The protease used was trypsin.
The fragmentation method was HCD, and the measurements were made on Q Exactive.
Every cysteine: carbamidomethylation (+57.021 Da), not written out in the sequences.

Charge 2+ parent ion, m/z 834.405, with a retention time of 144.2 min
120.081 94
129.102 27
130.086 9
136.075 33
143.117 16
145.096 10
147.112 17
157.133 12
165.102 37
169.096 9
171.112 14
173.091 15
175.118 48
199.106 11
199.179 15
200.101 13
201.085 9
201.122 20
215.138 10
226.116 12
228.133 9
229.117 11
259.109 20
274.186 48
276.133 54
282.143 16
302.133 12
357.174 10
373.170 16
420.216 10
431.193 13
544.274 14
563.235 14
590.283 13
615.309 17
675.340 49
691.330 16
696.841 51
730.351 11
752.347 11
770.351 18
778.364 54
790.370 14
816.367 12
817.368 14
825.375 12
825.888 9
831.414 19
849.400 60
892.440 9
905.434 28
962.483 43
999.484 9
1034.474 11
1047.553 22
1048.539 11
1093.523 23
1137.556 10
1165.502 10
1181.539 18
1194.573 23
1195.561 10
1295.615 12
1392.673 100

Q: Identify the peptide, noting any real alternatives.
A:
* FQPTTMLASTSGGDVR: almost certain

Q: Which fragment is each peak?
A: 120.081: imm F, 171.112: PT-28 internal, 175.118: y1, 199.106: PT internal, 226.116: QP internal, 259.109: b2-17, 274.186: y2, 276.133: b2, 431.193: PTTM internal, 544.274: PTTML internal, 590.283: y6, 691.330: y7, 696.841: y14^2+, 752.347: y15-17^2+, 778.364: y8, 825.888: precursor-17^2+, 849.400: y9, 962.483: y10, 1093.523: y11, 1194.573: y12, 1295.615: y13, 1392.673: y14

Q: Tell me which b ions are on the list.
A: b2.